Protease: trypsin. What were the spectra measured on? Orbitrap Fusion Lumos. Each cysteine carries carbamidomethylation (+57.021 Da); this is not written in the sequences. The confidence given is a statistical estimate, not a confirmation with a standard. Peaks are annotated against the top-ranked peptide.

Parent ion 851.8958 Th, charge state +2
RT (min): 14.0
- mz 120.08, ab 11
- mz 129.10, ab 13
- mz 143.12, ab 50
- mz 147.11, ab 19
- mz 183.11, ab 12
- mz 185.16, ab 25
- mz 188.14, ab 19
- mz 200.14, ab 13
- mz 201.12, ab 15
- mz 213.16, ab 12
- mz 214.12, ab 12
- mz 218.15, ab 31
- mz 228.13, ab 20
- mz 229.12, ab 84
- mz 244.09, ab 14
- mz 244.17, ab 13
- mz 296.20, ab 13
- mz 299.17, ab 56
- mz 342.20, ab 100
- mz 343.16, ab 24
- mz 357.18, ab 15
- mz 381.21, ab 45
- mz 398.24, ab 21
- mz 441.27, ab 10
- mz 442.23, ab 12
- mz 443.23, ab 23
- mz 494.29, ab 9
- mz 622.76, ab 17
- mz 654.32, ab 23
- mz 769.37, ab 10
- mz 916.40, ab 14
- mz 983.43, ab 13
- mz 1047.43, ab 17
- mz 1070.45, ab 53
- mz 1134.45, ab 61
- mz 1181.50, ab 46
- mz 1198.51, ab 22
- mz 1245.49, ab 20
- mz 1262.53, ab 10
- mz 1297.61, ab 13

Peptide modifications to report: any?
Yes; oxidation on M8.

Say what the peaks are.
y1 = 147.11 | y2 = 218.15 | y3 = 381.21 | y4 = 494.29 | y5 = 654.32 | y6 = 769.37 | y7 = 916.40 | y8 = 1047.43 | y9 = 1134.45 | y10 = 1262.53 | b2 = 229.12 | b3 = 342.20 | b4 = 441.27 | y1-H2O = 129.10 | y2-H2O = 200.14 | y8-CH4SO = 983.43 | y10-NH3 = 1245.49 | y10-H2O++ = 622.76 | a2 = 201.12 | internal LV-CO = 185.16 | internal LV = 213.16 | internal VQ = 228.13

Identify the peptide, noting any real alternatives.
LDLVQSMM[Oxidation]DCLYAK, 0.90; else LDLVQSM[Oxidation]MDCLYAK, 0.10
Localization is not certain.

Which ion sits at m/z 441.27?
Identity of m/z 441.27: b4 - the first 4 residues (LDLV), charge 1+.

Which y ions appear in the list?
y1, y2, y3, y4, y5, y6, y7, y8, y9 and y10.

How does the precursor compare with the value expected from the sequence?
Error in ppm: -0.3 (calculated m/z 851.8961).

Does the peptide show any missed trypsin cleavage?
No missed cleavages.